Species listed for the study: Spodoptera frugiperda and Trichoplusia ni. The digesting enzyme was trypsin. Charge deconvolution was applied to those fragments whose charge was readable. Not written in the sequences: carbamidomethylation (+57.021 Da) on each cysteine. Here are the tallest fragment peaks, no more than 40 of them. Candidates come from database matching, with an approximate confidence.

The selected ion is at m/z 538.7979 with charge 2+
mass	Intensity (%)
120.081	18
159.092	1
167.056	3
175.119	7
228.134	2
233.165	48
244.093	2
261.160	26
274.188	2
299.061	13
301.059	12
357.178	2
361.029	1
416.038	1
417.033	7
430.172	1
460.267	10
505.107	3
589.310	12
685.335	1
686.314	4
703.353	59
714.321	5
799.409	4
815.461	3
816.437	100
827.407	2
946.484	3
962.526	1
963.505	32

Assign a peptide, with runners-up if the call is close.
LFINEWVR (0.99)

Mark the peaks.
175.12 [y1], 274.19 [y2], 460.27 [y3], 589.31 [y4], 703.35 [y5], 816.44 [y6], 963.51 [y7], 261.16 [b2], 799.41 [y6-17], 946.48 [y7-17], 233.17 [a2], 228.13 [IN internal], 244.09 [NE internal], 357.18 [INE internal], 430.17 [NEW internal], 120.08 [imm(F)], 159.09 [imm(W)]

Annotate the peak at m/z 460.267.
You are looking at y3 at m/z 460.267, which corresponds to the last 3 residues (WVR), charge 1+.